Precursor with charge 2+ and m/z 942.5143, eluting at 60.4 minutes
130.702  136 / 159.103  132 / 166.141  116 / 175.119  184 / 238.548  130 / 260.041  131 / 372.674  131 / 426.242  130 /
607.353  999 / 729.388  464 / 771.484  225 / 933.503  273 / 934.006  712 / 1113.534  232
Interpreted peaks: 175.119 = y(1) +R, 771.484 = y(6), 607.353 = y(11)^2+, 729.388 = y(13)^2+ +ED, 1113.534 = b(11), 933.503 = precursor-H2O^2+, 934.006 = precursor-NH3^2+
First choice: VLVDEDGAAKDVVIRER, 90%
Mods: none; Molecular formula: C80H138N24O28; Monoisotopic mass: 1883.0112 Da; Share of listed intensity explained: 77%; Taxon: Bacillus atrophaeus; Neutral mass: 1883.014 Da

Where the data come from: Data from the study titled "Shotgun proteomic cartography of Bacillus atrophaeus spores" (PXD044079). The biological material was derived from Bacillus atrophaeus ATCC 9372. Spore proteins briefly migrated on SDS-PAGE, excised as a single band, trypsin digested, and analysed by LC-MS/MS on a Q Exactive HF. Sample details: strain: ATCC 9372; material: spores; extract: SDS-PAGE single band, trypsin digest. Proteolysis: trypsin. MS/MS acquired on Q Exactive HF.